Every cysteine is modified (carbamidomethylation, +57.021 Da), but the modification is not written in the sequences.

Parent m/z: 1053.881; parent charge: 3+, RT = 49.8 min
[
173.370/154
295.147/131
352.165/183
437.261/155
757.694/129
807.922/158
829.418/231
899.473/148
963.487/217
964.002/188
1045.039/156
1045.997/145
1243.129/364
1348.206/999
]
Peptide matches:
- FFGIPIPLWYPVDQGGDIDYERPIVPR | 90%
Elemental formula: C152H219N35O39 | Monoisotopic mass: 3158.6229 Da | Explained intensity: 66% | Bond coverage: 7 of 26 | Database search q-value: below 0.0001 | Protein match: Valine--tRNA ligase (valS, A0A0D8FVX9) | Protein positions: 443-469 | Protein's organism: Ferrimicrobium acidiphilum | Residues whose order the peaks leave open: P5-I6, P7-W9, P11-D13, Q14-R27
Ion assignments:
[
173.370/154 n/a
295.147/131 b2
352.165/183 b3
437.261/155 n/a
757.694/129 n/a
807.922/158 y14^2
829.418/231 n/a
899.473/148 n/a
963.487/217 y17^2
964.002/188 n/a
1045.039/156 y18^2
1045.997/145 n/a
1243.129/364 y21^2
1348.206/999 y23^2
]

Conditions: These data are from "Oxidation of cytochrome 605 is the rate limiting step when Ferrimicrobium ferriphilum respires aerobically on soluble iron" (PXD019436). The sample was taken from Ferrimicrobium acidiphilum DSM 19497. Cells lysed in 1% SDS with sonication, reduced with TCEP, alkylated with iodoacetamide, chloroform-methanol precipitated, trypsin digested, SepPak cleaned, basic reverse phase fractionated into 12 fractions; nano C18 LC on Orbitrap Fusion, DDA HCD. Experimental condition: strain: DSM 19497; material: cells. Cleavage enzyme: trypsin. Fragment spectra were generated by HCD and measured on Orbitrap Fusion.